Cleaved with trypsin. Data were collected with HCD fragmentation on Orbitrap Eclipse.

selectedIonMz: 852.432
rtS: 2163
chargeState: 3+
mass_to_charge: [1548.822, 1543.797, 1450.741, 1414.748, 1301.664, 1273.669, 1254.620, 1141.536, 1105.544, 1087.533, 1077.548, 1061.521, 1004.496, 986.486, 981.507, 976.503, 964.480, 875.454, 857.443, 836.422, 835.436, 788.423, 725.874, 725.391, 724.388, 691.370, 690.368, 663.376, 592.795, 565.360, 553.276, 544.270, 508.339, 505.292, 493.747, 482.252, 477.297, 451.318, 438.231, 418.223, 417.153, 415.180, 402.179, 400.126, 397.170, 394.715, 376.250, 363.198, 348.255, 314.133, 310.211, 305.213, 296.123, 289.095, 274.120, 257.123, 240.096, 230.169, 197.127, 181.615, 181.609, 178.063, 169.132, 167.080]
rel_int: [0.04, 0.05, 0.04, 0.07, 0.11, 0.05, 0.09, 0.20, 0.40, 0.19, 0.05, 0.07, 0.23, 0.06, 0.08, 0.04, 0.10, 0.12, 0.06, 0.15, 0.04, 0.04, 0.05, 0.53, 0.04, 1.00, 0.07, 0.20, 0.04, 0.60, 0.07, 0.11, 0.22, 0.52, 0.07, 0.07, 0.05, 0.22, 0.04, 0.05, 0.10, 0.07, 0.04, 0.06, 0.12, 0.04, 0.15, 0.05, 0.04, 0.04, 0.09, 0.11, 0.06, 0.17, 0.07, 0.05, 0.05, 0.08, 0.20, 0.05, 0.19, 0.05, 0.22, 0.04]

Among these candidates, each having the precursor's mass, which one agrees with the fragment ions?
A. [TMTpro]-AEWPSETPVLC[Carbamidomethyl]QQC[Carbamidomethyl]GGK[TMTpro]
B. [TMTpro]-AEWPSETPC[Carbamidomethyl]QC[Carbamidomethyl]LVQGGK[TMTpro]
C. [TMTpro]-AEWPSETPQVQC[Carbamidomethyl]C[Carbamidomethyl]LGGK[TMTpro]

Option A. Matched b and y ions by option: 19 for A, 12 for B and 12 for C.

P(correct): 99%
Annotation: 169.132: int(PV-CO), 197.127: int(PV), 257.123: int(QQ), 274.120: int(LC[Carbamidomethyl]), 289.095: int(C[Carbamidomethyl]Q), 296.123: int(PSE-H2O), 305.213: whole tag, 310.211: int(PVL), 314.133: int(PSE), 348.255: a1, 363.198: y4 2+, 376.250: b1, 402.179: int(LC[Carbamidomethyl]Q), 415.180: int(PSET), 417.153: int(C[Carbamidomethyl]QQ), 451.318: y1, 477.297: a2, 505.292: b2, 508.339: y2, 565.360: y3, 663.376: a3, 691.370: b3, 725.391: y4, 725.874: y10 2+, 788.423: b4, 836.422: y5-NH3, 857.443: b5-H2O, 875.454: b5, 964.480: y6-NH3, 976.503: a6, 981.507: y6, 986.486: b6-H2O, 1004.496: b6, 1077.548: a7, 1087.533: b7-H2O, 1105.544: b7, 1141.536: y7, 1254.620: y8, 1273.669: a9, 1301.664: b9, 1414.748: b10, 1450.741: y10